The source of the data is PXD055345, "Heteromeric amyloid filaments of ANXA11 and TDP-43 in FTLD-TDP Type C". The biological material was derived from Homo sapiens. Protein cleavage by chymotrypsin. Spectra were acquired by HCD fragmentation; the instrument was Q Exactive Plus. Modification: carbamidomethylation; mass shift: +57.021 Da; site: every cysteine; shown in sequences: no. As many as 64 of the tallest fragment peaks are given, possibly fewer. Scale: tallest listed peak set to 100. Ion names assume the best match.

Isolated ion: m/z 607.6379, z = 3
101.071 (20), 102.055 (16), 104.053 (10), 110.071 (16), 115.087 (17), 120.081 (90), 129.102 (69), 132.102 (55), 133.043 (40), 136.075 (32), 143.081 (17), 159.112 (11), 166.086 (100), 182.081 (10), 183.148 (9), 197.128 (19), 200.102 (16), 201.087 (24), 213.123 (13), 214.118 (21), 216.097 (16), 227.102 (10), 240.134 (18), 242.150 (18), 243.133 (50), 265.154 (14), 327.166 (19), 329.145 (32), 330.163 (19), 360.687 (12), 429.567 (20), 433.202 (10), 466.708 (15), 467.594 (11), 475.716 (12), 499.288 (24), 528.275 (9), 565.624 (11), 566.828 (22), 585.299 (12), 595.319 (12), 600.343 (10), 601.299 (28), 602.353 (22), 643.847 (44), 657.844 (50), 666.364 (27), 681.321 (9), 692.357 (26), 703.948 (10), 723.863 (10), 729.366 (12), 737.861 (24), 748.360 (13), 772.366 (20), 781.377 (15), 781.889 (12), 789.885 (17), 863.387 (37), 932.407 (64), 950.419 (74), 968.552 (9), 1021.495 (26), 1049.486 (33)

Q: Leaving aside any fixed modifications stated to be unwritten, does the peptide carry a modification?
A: No, there is none to report.

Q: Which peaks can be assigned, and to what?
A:
* 132.102 = y(1)
* 143.081 = b(2)
* 499.288 = b(5)
* 601.299 = b(11)(2+)
* 657.844 = b(12)(2+)
* 737.861 = b(13)(2+)
* 781.377 = b(14)(2+)
* 242.150 = y(2)-H2O
* 243.133 = y(2)-NH3
* 330.163 = y(3)-NH3
* 772.366 = b(14)-H2O(2+)
* 115.087 = a(2)
* 101.071 = immonium Q
* 102.055 = immonium E
* 133.043 = immonium C(cam)

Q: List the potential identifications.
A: AAEKVTEGVRCICSQL (confidence 0.99)

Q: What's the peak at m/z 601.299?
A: That peak, m/z 601.299, is b(11)(2+): the first 11 residues (AAEKVTEGVRC), charge 2+.